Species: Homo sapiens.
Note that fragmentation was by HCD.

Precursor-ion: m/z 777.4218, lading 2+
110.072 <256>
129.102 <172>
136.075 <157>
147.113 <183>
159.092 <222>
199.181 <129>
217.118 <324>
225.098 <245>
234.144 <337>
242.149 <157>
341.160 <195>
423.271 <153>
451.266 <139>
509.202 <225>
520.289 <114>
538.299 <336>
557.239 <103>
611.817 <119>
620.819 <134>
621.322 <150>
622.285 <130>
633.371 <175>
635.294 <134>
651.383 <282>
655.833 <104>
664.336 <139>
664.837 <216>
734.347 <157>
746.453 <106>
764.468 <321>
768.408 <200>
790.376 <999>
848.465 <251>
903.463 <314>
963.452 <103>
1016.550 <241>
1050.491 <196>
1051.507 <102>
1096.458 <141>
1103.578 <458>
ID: LLSHSLLPALC(+57.02)DSK
Posterior probability: 0.99
Modified residues: carbamidomethylation on C11
Chemical formula: C68H116N18O21S
Monoisotopic mass: 1552.8283 Da
Mass error: +0.5 ppm
Explained intensity: 78%
Cleavages seen: 10 of 13
Source protein: DNA repair nuclease/redox regulator APEX1 (APEX1, P27695)
Order not fixed by the main ion series: P8-A9, C11-D12
Fragment matches: {"y7": 790.38, "y10": 1103.58, "y2": 234.14, "b5": 538.30, "y2-17": 217.12, "b7": 764.47, "y8": 903.46, "b6": 651.38, "Imm-H": 110.07, "internal SH": 225.10, "y9": 1016.55, "y4": 509.20, "y12(2+) M+1": 664.84, "parent-18(2+)": 768.41, "y1": 147.11, "b6-18": 633.37, "y1-18": 129.10, "a4": 423.27, "y11(2+) M+1": 621.32, "y12(2+)": 664.34, "b4": 451.27, "y11(2+)": 620.82, "y5": 622.29, "a2": 199.18, "y11-18(2+)": 611.82, "b5-18": 520.29, "b7-18": 746.45, "internal PALC(+57.02)D": 557.24}